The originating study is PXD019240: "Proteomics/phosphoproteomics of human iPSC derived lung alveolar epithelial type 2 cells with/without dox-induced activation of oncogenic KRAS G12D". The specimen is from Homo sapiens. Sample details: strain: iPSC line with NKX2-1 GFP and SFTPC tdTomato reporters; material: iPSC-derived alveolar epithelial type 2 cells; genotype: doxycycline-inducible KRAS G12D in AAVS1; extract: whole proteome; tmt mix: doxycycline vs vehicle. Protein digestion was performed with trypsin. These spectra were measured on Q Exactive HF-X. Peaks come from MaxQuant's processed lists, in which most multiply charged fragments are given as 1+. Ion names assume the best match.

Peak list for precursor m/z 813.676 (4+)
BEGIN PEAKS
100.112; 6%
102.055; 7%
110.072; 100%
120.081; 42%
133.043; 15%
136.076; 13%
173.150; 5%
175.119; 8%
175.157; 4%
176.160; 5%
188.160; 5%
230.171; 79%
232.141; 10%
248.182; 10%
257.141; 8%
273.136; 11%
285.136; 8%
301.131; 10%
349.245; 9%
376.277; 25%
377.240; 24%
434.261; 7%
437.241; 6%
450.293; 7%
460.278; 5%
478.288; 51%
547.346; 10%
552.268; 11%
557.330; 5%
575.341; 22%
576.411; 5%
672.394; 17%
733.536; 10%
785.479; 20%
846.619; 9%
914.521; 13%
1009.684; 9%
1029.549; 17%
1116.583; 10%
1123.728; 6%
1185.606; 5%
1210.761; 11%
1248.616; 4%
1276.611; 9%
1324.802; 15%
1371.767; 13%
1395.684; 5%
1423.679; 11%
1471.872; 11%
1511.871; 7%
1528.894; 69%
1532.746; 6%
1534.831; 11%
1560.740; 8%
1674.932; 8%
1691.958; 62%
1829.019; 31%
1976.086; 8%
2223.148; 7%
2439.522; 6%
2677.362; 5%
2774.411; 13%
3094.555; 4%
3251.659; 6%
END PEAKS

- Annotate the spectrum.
  376.277 is y1 +K(tmt), 733.536 is y2 +K(tmt), 846.619 is y3 +L, 1009.684 is y4 +Y, 1123.728 is y5 +N, 1210.761 is y6 +S, 1324.802 is y7 +N, 1471.872 is y8 +F, 1528.894 is y9 +G, 1691.958 is y10 +Y, 1829.019 is y11 +H, 1976.086 is y12 +F, 2223.148 is y14 +SC(cam), 2677.362 is y18, 2774.411 is y19 +P, 377.240 is b1 +(tmt)-F, 478.288 is b2 +T, 575.341 is b3 +P, 672.394 is b4 +P, 785.479 is b5 +L, 914.521 is b6 +E, 1029.549 is b7 +D, 1116.583 is b8 +S, 1276.611 is b9 +C(cam), 1423.679 is b10 +F, 1560.740 is b11 +H, 1511.871 is y9-NH3, 1674.932 is y10-NH3, 460.278 is b2-H2O, 557.330 is b3-H2O, 349.245 is a1, 450.293 is a2, 547.346 is a3, 1248.616 is a9, 1395.684 is a10, 1532.746 is a11, 257.141 is int(FH-CO), 273.136 is int(HY-CO), 285.136 is int(FH), 301.131 is int(HY), 437.241 is int(PPLE), 552.268 is int(PPLED), 102.055 is imm E, 110.072 is imm H, 120.081 is imm F, 133.043 is imm C(cam), 136.076 is imm Y, 230.171 is cleaved tag

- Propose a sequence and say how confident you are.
  (tmt)-FTPPLEDSC(cam)FHYGFNSNYLK(tmt)K(tmt), probability 0.99

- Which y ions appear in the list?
  y1, y2, y3, y4, y5, y6, y7, y8, y9, y10, y11, y12, y14, y18 and y19.

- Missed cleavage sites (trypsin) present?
  Yes, 1; the enzyme did not cut after K20.